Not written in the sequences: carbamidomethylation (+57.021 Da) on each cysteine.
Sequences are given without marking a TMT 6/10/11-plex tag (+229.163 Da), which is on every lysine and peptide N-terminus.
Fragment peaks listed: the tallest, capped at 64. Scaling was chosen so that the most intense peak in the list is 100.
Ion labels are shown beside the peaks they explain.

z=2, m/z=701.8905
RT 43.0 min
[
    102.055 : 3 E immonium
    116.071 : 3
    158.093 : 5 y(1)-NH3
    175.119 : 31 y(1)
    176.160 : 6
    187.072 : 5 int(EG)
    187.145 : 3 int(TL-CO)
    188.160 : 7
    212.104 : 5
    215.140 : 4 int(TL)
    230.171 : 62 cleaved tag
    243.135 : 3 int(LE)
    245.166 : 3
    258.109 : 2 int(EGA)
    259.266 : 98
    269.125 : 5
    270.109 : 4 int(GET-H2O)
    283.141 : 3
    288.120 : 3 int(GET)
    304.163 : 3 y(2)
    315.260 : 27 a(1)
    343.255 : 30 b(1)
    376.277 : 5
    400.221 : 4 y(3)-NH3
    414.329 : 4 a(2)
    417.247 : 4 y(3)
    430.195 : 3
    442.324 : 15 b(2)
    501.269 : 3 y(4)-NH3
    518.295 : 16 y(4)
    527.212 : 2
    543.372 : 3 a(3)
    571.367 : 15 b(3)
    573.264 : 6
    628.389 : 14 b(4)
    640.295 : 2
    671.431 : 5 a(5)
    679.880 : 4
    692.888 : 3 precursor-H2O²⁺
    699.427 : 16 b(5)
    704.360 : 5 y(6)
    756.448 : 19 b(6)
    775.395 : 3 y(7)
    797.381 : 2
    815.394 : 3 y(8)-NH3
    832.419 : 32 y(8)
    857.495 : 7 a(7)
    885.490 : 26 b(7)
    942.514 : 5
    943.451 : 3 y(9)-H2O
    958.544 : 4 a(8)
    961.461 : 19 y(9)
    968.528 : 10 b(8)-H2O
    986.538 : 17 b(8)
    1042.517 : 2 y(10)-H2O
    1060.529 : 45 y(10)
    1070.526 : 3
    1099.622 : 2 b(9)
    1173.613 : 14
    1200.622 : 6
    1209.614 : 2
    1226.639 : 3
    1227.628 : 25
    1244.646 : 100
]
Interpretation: IVEGAGETLER (99%)
PTMs: only the fixed ones
Matched intensity: 61%
Bonds covered: 10 of 10
Source protein: Leucine--tRNA ligase (leuS, P36430)
Residues: 645-655
Neutral mass: 1401.766 Da

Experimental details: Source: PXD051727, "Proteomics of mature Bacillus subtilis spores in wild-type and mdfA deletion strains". The sample analysed here came from Bacillus subtilis PY79. Sample conditions: strain: PY79; material: mature spores; extract: high pH reversed-phase peptide fraction; fraction: 1. Proteolysis was carried out with trypsin. Instrument used: Orbitrap Fusion.